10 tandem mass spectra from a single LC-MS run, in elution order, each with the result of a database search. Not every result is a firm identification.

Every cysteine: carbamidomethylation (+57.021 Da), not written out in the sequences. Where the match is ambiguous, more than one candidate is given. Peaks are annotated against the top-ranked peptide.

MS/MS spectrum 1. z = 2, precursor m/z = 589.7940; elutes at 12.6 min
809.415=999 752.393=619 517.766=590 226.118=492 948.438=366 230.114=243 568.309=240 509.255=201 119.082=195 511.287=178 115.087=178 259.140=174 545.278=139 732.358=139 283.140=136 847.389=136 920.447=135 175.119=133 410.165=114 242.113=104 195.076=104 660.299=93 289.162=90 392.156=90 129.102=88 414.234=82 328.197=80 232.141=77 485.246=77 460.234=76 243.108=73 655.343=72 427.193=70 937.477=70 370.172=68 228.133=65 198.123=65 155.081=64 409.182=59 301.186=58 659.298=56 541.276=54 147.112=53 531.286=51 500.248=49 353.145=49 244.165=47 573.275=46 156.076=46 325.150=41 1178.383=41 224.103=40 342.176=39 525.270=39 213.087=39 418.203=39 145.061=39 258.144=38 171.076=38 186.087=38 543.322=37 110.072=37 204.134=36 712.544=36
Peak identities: no ion series assigned
Putative peptide: none found

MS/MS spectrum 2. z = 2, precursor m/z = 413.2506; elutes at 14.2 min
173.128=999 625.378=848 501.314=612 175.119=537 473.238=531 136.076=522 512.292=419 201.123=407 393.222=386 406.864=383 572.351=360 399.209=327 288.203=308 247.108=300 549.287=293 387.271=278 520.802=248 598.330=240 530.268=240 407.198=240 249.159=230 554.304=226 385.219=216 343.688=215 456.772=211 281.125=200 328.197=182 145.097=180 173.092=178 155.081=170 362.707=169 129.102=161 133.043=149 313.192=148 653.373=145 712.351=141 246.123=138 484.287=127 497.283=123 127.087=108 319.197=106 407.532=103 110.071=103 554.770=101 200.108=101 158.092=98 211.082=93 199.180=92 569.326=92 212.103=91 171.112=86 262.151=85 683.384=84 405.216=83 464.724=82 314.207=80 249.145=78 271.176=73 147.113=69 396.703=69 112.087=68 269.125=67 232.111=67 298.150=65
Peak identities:
  110.071 Imm-H
  112.087 Imm-R-NH3
  158.092 y1-NH3
  173.128 a2
  175.119 y1
  201.123 b2
  262.151 y2
  313.192 y5²⁺
  314.207 b3
  399.209 y3
  512.292 y4
  625.378 y5
Putative peptide: TVLIHSR, 75%

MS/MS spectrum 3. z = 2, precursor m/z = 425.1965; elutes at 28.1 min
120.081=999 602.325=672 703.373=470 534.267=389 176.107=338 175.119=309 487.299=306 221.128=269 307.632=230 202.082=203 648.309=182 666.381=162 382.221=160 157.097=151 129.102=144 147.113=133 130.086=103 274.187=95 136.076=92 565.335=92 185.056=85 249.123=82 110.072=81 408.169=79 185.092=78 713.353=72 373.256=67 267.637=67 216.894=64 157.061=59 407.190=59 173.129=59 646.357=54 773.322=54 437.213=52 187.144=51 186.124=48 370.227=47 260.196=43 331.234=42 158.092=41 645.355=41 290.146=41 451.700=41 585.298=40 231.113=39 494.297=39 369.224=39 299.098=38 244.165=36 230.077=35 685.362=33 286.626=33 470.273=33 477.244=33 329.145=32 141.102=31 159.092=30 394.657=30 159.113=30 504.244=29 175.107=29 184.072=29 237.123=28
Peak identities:
  120.081 Imm-F
  158.092 y1-NH3
  175.119 y1
  184.072 b2-H2O
  185.056 b2-NH3
  202.082 b2
  267.637 y4²⁺
  290.146 y2
  299.098 b3-NH3
  437.213 y3
  534.267 y4
  648.309 y5
Putative peptide: SNNPFDR, 85%

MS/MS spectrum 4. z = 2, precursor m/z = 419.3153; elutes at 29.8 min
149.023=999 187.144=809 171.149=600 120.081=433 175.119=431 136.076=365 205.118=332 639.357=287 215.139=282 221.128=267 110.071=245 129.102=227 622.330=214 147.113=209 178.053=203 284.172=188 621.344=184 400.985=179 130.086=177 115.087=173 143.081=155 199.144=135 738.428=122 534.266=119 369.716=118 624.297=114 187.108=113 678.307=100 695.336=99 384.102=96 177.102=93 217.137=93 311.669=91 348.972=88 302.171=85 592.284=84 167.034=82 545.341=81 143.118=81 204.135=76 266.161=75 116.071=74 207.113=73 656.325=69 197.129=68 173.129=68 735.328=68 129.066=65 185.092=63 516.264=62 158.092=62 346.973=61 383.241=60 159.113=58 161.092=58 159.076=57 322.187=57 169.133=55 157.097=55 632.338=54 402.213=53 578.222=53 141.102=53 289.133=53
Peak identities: no ion series assigned
Putative peptide: none found

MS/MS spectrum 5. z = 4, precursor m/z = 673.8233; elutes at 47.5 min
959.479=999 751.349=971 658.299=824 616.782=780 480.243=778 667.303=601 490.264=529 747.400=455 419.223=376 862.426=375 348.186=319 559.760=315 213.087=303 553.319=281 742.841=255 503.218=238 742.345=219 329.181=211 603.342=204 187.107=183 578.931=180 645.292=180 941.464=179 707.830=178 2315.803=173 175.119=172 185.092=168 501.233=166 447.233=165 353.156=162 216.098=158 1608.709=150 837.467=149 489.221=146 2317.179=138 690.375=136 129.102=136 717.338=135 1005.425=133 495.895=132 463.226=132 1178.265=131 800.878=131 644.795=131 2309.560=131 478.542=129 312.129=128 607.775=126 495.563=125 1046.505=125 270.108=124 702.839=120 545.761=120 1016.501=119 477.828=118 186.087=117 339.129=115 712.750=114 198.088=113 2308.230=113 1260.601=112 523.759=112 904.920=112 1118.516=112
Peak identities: no ion series assigned
Putative peptide: no confident match

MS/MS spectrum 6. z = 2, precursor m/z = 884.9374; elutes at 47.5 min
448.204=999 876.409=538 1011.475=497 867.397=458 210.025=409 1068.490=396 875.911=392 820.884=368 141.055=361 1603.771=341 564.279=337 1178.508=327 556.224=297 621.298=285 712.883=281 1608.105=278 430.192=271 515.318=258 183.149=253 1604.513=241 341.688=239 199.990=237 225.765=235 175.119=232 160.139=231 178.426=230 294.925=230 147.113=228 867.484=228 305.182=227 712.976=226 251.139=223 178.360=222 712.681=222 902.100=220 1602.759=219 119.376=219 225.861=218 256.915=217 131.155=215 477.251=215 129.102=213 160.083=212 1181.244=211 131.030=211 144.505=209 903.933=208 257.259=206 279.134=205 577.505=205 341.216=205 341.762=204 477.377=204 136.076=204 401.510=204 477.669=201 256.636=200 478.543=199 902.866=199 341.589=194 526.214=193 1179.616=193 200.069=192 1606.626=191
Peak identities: no ion series assigned
Putative peptide: no reliable match

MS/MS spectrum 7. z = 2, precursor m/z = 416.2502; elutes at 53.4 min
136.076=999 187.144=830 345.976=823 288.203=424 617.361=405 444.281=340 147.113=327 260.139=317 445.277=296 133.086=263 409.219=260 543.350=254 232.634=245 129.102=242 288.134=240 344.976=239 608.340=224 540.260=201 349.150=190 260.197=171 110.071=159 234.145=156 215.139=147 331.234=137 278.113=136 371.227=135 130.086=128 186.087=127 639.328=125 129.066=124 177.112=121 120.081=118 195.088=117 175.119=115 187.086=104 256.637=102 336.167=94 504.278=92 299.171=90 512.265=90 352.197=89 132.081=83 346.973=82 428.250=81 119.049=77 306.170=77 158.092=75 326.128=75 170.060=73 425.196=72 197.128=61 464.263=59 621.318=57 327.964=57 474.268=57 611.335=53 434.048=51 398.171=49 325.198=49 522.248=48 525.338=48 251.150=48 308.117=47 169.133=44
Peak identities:
  158.092 y1-NH3
  175.119 y1
  187.144 a2
  197.128 b2-H2O
  215.139 b2
  288.203 y2
  504.278 y4
  617.361 y5
Putative peptide: TILTDIR, 45%; or ITISEIR, 10%
More than one peptide fits the precursor and some of the fragments.
Further peaks fit a co-eluting peptide: TIHGMVYNALK (3+, m/z 416.22): y1 147.113, y2 260.197, y3 331.234, b3 352.197, b4 409.219, y4 445.277, b5 540.260, y5 608.340, b6 639.328

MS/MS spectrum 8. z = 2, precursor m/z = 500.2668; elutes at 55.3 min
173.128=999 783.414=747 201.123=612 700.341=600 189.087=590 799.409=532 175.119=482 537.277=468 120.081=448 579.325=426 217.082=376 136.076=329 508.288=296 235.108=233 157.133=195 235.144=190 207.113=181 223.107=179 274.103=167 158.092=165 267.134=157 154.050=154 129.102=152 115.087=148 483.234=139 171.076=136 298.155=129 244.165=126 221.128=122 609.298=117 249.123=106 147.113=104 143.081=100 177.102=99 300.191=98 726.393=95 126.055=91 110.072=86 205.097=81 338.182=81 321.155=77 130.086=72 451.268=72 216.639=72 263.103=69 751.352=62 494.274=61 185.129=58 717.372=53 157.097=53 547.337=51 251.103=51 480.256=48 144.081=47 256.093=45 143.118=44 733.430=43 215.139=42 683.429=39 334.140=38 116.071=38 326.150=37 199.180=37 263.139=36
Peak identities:
  120.081 Imm-F
  136.076 Imm-Y
  158.092 y1-NH3
  173.128 a2
  175.119 y1
  201.123 b2
  207.113 internal-SF-CO
  235.108 internal-SF
  235.144 internal-VY-CO
  263.139 internal-VY
  300.191 b3
  480.256 y4
  537.277 y5
  700.341 y6
  799.409 y7
Putative peptide: SIVYGSFAR, 85%

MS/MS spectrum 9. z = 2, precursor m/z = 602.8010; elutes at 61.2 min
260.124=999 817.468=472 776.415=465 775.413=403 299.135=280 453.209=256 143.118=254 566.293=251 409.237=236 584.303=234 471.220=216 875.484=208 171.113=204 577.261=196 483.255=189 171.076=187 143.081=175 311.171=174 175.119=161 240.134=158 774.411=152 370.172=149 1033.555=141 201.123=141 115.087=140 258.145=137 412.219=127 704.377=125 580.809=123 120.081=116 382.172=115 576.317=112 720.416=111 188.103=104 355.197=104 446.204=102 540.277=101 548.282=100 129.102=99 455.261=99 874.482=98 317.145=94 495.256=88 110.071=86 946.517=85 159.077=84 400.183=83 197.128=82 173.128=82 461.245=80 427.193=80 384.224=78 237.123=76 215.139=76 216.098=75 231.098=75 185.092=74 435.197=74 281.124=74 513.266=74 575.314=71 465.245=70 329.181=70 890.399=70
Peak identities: no ion series assigned
Putative peptide: not identified

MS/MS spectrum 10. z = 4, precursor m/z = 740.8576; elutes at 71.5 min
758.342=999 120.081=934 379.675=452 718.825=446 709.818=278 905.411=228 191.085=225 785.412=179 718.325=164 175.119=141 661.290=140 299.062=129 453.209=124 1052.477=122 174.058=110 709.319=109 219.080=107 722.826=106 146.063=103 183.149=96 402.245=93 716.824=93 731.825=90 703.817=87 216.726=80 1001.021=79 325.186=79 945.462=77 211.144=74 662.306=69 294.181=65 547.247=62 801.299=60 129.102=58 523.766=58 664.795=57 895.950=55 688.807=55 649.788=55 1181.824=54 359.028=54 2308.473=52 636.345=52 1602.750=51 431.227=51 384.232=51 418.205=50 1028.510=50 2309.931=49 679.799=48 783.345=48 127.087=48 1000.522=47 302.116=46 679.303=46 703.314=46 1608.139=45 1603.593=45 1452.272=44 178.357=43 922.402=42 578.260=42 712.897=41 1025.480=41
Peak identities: no ion series assigned
Putative peptide: none found

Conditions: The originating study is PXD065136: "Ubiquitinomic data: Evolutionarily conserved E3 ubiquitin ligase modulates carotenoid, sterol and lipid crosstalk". Organism of origin: Phaffia rhodozyma. The study asks how the E3 ubiquitin ligase PTR1 regulates carotenoid, sterol and lipid metabolism in the astaxanthin-producing yeast Xanthophyllomyces dendrorhous. Ubiquitinated peptides from wild-type strain CBS 6938 cells were compared with those from a PTR1-disrupted mutant. Sample conditions: strain: CBS 6938; material: cells; time: 12 h culture; extract: K-ε-GG ubiquitin remnant peptide enrichment. Enzyme used for proteolysis: trypsin. For these measurements the instrument was Q Exactive HF-X and fragmentation was done by HCD.